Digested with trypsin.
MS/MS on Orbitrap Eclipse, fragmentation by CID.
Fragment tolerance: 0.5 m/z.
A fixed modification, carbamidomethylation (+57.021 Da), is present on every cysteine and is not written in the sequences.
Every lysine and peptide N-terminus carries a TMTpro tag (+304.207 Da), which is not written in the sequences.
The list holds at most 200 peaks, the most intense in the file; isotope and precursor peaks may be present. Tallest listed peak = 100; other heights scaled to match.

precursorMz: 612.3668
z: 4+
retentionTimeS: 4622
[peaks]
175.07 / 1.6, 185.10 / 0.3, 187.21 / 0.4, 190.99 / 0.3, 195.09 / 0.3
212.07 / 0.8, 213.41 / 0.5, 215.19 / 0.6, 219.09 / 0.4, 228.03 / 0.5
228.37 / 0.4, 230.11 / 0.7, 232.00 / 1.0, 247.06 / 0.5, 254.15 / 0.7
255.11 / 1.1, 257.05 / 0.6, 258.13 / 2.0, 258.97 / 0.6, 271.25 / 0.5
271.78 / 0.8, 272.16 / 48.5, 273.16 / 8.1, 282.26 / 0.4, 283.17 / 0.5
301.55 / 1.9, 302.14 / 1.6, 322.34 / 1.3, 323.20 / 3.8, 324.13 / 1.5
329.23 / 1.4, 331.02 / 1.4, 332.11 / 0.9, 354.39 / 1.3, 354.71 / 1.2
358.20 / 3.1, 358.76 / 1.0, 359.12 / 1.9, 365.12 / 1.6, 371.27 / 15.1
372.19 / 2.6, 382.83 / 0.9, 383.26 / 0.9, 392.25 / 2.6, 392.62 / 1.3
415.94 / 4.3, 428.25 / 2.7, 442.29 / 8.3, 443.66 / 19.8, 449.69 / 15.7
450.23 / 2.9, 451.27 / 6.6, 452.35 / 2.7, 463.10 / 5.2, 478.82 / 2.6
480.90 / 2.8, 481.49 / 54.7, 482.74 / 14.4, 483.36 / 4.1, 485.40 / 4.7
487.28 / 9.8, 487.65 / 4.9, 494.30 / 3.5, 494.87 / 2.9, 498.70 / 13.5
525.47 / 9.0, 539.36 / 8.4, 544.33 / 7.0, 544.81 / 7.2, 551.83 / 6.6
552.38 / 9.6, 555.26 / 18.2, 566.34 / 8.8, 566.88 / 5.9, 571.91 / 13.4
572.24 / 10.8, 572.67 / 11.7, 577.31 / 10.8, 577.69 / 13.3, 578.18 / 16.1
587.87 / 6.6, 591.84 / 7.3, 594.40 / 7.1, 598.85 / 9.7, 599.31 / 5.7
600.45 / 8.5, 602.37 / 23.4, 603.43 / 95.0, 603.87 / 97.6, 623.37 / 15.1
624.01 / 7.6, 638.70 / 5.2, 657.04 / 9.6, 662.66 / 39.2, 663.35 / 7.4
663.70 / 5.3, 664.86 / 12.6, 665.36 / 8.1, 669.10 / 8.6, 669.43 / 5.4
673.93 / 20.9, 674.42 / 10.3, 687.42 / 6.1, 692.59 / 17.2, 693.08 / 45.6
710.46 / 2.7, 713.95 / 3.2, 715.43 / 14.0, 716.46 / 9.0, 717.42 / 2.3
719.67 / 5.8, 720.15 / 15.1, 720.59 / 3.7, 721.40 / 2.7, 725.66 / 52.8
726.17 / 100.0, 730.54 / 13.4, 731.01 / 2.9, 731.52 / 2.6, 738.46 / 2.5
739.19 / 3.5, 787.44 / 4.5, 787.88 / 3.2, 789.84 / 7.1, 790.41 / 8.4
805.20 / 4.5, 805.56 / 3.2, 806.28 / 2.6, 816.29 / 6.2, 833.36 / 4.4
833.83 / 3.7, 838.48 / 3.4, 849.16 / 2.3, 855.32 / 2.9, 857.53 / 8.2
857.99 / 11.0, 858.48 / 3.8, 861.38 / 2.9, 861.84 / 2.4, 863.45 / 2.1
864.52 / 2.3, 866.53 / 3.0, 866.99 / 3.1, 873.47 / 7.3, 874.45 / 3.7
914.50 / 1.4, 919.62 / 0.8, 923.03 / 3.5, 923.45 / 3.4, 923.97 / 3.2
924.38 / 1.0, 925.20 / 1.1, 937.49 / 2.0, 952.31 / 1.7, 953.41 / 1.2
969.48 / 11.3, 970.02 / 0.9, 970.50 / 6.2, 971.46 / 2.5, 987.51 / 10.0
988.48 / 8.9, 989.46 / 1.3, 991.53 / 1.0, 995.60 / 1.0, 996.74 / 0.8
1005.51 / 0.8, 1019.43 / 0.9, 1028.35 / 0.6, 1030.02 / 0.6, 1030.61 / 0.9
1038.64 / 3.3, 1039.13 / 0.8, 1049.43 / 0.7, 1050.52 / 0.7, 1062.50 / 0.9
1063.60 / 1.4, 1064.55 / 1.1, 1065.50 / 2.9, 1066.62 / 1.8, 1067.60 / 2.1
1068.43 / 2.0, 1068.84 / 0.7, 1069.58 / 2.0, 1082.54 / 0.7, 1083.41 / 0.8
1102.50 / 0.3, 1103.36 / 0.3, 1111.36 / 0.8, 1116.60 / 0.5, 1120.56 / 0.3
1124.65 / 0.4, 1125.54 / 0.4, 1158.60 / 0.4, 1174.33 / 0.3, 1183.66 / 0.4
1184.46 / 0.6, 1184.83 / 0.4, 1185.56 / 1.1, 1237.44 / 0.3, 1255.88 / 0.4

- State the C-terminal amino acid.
  R (arginine).

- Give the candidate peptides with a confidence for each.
  KVQPLATLNGTLCAVPR
Assignment confidence: strong
Could also be: -

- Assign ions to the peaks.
  272.16 (y2+); 371.27 (y3+); 372.19 (y3+ isotope); 442.29 (y4+); 494.30 (y9++); 602.37 (y5+); 623.37 (b6++); 673.93 (b7++); 715.43 (y6+); 730.54 (b8++); 857.53 (b11-H2O++); 873.47 (y8+); 874.45 (y8+ isotope); 987.51 (y9+); 1038.64 (b14++)

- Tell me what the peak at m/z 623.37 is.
  m/z 623.37 is due to b6++, that is, the first 6 residues (KVQPLA), charge 2+.

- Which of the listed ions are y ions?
  y2, y3, y4, y5, y6, y8 and y9.

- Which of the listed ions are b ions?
  b6, b7, b8 and b14.